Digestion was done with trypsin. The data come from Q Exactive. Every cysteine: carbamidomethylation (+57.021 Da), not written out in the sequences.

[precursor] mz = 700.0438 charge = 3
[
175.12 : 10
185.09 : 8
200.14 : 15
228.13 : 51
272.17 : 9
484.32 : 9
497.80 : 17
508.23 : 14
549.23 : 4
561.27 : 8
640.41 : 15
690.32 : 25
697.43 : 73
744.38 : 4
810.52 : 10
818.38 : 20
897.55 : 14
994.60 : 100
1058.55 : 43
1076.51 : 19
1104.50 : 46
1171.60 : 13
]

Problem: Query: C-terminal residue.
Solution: Arginine, i.e. R.

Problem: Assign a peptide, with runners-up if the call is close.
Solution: RQEFEQQSAPSIGGVIVPR, 0.90

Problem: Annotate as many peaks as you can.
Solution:
175.12	y1
185.09	int PS
228.13	int IGG
272.17	y2
484.32	y4
497.80	y10(2+)
508.23	b8-H2O(2+)
561.27	b4
640.41	y6
690.32	b5
697.43	y7
810.52	y8
818.38	b6
897.55	y9
994.60	y10
1076.51	a9
1104.50	b9